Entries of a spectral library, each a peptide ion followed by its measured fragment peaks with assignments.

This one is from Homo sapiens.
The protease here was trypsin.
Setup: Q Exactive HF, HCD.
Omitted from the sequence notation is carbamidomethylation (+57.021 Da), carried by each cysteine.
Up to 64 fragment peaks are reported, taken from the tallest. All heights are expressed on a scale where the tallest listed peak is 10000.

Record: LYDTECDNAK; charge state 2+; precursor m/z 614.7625
1. 101.071 = 623
2. 102.055 = 690 = E immonium
3. 108.709 = 623
4. 109.386 = 646
5. 110.071 = 928
6. 112.087 = 843
7. 129.103 = 4955 = y1-H2O
8. 136.065 = 805
9. 136.076 = 10000 = Y immonium
10. 147.112 = 2206 = y1
11. 155.083 = 617
12. 175.119 = 4023
13. 207.110 = 641
14. 213.086 = 1642
15. 216.803 = 6146
16. 217.080 = 817
17. 218.149 = 732 = y2
18. 240.132 = 1983
19. 244.165 = 1395
20. 249.160 = 7996 = a2
21. 277.152 = 1719 = b2
22. 284.123 = 1158
23. 303.263 = 1210
24. 304.159 = 1851
25. 332.193 = 1380 = y3
26. 356.148 = 623
27. 357.063 = 906
28. 357.246 = 752
29. 412.179 = 1661
30. 433.199 = 676
31. 509.268 = 3482
32. 533.249 = 833
33. 562.242 = 827
34. 566.309 = 709
35. 566.779 = 1698
36. 596.308 = 2659
37. 597.286 = 1088
38. 606.296 = 848
39. 606.793 = 1819
40. 607.249 = 899 = y5
41. 629.420 = 704
42. 690.349 = 3086
43. 734.314 = 736
44. 736.295 = 672 = y6
45. 818.423 = 2038
46. 829.440 = 991
47. 837.323 = 2695
48. 933.982 = 729
49. 935.324 = 750 = y8-NH3
50. 946.490 = 748
51. 952.365 = 7323 = y8
52. 953.349 = 2282
53. 1017.516 = 1322
54. 1115.412 = 1648 = y9
Confidence: 99%

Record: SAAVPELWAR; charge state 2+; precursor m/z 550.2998
1. 101.071 = 1108
2. 102.055 = 1012 = E immonium
3. 104.053 = 1140
4. 110.072 = 2962
5. 120.081 = 6771
6. 129.102 = 8725
7. 130.087 = 1613
8. 131.081 = 1340 = a2
9. 136.076 = 2314
10. 143.118 = 1844
11. 147.113 = 2568
12. 153.103 = 1823
13. 157.134 = 1576
14. 159.077 = 5041 = b2
15. 159.092 = 844 = W immonium
16. 175.119 = 3304 = y1
17. 183.113 = 1089
18. 185.092 = 1240
19. 185.165 = 1093
20. 187.144 = 3584
21. 197.129 = 1130
22. 199.181 = 1653
23. 201.105 = 1700
24. 201.124 = 2350
25. 215.139 = 5109
26. 216.354 = 2236
27. 216.381 = 1105
28. 217.082 = 854
29. 226.119 = 968
30. 227.103 = 883
31. 227.176 = 1224
32. 229.097 = 1503
33. 230.114 = 9194 = b3
34. 233.165 = 3188
35. 244.130 = 843
36. 261.159 = 4595
37. 290.171 = 1019
38. 301.187 = 1258
39. 303.274 = 995
40. 318.177 = 3128
41. 342.184 = 1100
42. 344.197 = 3174
43. 362.207 = 2605
44. 386.210 = 1434 = y6^2
45. 417.248 = 2140
46. 429.287 = 1043
47. 435.272 = 1244
48. 437.260 = 850
49. 457.274 = 898
50. 523.281 = 847
51. 530.331 = 2092
52. 531.333 = 2269
53. 545.319 = 1099 = y4
54. 643.417 = 1423
55. 644.420 = 2158
56. 661.352 = 997
57. 674.305 = 1329
58. 675.298 = 1839
59. 771.416 = 10000 = y6
60. 773.378 = 973
61. 774.365 = 893
62. 775.377 = 929
63. 872.511 = 1231
64. 873.509 = 1687
Confidence: 99%

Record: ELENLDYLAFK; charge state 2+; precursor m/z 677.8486
1. 101.071 = 2180
2. 102.055 = 3269 = a1
3. 104.053 = 1533
4. 110.072 = 2661
5. 120.081 = 10000 = F immonium
6. 129.066 = 1351
7. 129.102 = 4526 = y1-H2O
8. 130.086 = 1914 = y1-NH3
9. 136.076 = 7349 = Y immonium
10. 141.102 = 1229
11. 147.113 = 4995 = y1
12. 159.092 = 1493
13. 173.092 = 1003
14. 173.129 = 1177
15. 175.119 = 2871
16. 183.150 = 1086
17. 185.165 = 1860
18. 187.144 = 1924
19. 197.129 = 5845
20. 199.181 = 1146
21. 200.139 = 1665
22. 201.124 = 2316
23. 203.121 = 2347
24. 207.113 = 2319
25. 213.160 = 1065
26. 215.139 = 7803 = a2
27. 221.128 = 1552
28. 225.123 = 2183 = b2-H2O
29. 228.134 = 1681
30. 235.109 = 1130
31. 243.134 = 1924 = b2
32. 244.092 = 1554
33. 244.165 = 2830
34. 249.123 = 1304
35. 249.160 = 2578
36. 272.172 = 1227
37. 277.154 = 2627 = y2-NH3
38. 294.179 = 2507 = y2
39. 303.264 = 1383
40. 358.209 = 1183
41. 365.219 = 2588 = y3
42. 459.256 = 1765
43. 478.301 = 1196 = y4
44. 545.294 = 3738
45. 558.320 = 1642
46. 581.294 = 1197 = b5-H2O
47. 641.364 = 2220 = y5
48. 659.369 = 2101
49. 660.324 = 1218
50. 756.391 = 3220 = y6
51. 817.400 = 2267
52. 846.395 = 1418
53. 857.436 = 1652
54. 869.471 = 1548 = y7
55. 930.488 = 1466
56. 956.492 = 1467
57. 971.518 = 1231
58. 983.521 = 2147 = y8
59. 1059.533 = 4866
60. 1060.519 = 1448
61. 1077.550 = 3083
62. 1112.552 = 1886 = y9
63. 1124.567 = 2061
64. 1158.594 = 1483
Confidence: 99%

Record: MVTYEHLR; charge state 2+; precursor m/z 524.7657
1. 101.071 = 1002
2. 102.055 = 1489 = E immonium
3. 104.053 = 3644 = M immonium
4. 110.072 = 4058 = H immonium
5. 112.087 = 874 = R-NH3 immonium
6. 120.081 = 2398
7. 129.102 = 6052
8. 130.086 = 2063
9. 131.118 = 841
10. 136.076 = 5848 = Y immonium
11. 143.117 = 932
12. 147.113 = 3757
13. 158.101 = 3139
14. 171.076 = 963
15. 173.128 = 1179
16. 175.119 = 6000 = y1
17. 185.165 = 3754
18. 189.087 = 5528
19. 197.128 = 906
20. 201.123 = 2264
21. 203.121 = 10000 = a2
22. 213.159 = 1544
23. 214.155 = 1162
24. 215.138 = 989
25. 216.472 = 1058
26. 216.499 = 1840
27. 217.082 = 8019
28. 221.128 = 1739
29. 231.117 = 2047 = b2
30. 237.123 = 1462
31. 242.148 = 1268
32. 262.153 = 1289
33. 272.171 = 1477
34. 275.171 = 956
35. 288.201 = 1052 = y2
36. 303.274 = 911
37. 316.148 = 1417
38. 407.214 = 2257
39. 409.710 = 910 = y6^2
40. 425.259 = 1893 = y3
41. 447.254 = 903
42. 515.280 = 1336
43. 516.276 = 896
44. 554.309 = 2231 = y4
45. 560.339 = 1006
46. 639.849 = 905
47. 661.392 = 1650
48. 675.361 = 1210
49. 676.368 = 2513
50. 706.348 = 1133
51. 717.367 = 2445 = y5
52. 732.424 = 3152
53. 733.415 = 831
54. 771.399 = 2246
55. 772.388 = 990
56. 806.400 = 872
57. 807.429 = 1329
58. 818.415 = 7553 = y6
59. 831.499 = 1465
60. 832.490 = 850
61. 835.398 = 1956
62. 917.475 = 1250 = y7
63. 920.467 = 1067
64. 1025.498 = 1634
Confidence: 99%